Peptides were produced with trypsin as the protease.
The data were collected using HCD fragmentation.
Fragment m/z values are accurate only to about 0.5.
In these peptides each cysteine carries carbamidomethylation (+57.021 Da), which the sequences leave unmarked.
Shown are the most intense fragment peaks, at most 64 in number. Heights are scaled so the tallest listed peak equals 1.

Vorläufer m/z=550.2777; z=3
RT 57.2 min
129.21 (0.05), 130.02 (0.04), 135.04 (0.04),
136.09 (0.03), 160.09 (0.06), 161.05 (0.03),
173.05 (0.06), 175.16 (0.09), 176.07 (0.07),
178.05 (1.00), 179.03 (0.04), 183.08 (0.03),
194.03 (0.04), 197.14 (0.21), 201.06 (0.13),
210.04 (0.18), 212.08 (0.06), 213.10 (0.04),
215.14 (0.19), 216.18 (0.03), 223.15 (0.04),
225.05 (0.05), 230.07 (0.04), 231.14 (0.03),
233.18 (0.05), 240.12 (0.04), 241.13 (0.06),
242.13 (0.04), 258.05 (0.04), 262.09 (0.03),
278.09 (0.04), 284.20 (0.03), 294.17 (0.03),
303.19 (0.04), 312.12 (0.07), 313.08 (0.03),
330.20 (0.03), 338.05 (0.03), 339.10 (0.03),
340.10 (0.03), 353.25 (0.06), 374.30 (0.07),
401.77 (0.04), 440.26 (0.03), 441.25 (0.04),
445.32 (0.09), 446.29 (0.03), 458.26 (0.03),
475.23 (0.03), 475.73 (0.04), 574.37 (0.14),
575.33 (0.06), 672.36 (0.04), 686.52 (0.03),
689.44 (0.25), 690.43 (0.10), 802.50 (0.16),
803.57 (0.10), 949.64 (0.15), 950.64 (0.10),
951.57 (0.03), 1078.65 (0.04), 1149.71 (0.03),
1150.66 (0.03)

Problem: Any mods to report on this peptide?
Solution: None.

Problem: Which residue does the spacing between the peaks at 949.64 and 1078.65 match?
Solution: Observed 129.01, residue mass 129.04, matched to glutamate (E).

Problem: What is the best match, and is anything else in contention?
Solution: EIQEAEFLDEAAKR, firm

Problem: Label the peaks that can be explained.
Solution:
* 689.44 = y6
* 215.14 = a2
* 802.50 = y7
* 949.64 = y8
* 574.37 = y5
* 950.64 = y8 13C
* 690.43 = y6 13C
* 803.57 = y7 13C
* 445.32 = y4
* 175.16 = y1
* 374.30 = y3
* 353.25 = b3-H2O
* 303.19 = y2
* 1078.65 = y9
* 401.77 = y7 2+
* 223.15 = y4 2+
* 1149.71 = y10
* 475.23 = y8 2+
* 446.29 = y4 13C

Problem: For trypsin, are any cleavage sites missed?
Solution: The chain stayed uncut after K13, which makes 1.

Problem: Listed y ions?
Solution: y1, y2, y3, y4, y5, y6, y7, y8, y9 and y10.